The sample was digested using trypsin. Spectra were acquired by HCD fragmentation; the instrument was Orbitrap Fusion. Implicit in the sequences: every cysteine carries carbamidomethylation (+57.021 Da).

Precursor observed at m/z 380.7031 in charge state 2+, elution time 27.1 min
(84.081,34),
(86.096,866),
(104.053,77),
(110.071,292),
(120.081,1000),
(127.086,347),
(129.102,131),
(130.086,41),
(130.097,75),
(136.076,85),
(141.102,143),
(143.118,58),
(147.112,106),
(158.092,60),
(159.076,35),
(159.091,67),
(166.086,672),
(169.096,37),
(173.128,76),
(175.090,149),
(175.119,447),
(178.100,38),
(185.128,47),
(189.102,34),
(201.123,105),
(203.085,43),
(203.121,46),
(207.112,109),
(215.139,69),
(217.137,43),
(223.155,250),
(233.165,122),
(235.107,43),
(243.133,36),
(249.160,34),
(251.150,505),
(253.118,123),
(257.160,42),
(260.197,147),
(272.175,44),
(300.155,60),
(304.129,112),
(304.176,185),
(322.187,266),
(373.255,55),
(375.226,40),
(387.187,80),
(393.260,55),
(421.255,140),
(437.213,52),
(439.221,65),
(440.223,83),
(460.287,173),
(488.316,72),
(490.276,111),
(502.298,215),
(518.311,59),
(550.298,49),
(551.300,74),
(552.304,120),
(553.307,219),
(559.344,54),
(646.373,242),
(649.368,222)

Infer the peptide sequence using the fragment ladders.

The precursor ion (m/z 380.7031, charge 2+) has a neutral mass of 759.392 Da.

y-ion series, C-terminus onward, starting at 19.018 (water plus a proton):
y1 166.086: +147.068 = F
y2 253.118: +87.032 = S
y4 439.221: +186.103 = possibly S + V
Delta (MH+ - last y): 321.18 = an unassigned stretch

Take a proton (1.007) as the start and read the b series from the N-terminus:
b2 251.150: +250.143 = possibly H + L/I
b3 322.187: +71.037 = A
b4 421.255: +99.068 = V
What remains between the final b ion and the whole peptide (MH+, less water)? 321.13 = an unassigned stretch

Joining the ladders at b 421.255 and y 253.118: 87.03 = S

Sequence with mass gaps: [gap 250.143]AVSSF.

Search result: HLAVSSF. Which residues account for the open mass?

HL accounts for the 250.143 gap (calc. 250.143).
Calculated mass 759.392 Da; observed 759.392 Da.

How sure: probable, 95%
Peak labels: imm(F) (120.081); imm(L/I) (86.096); y1 (166.086); b2 (251.150); imm(H) (110.071); b3 (322.187); a2 (223.155); b3-H2O (304.176); b4 (421.255); y2 (253.118); b5-H2O (490.276); y4 (439.221); a4 (393.260); internal LA (185.128); y2-H2O (235.107)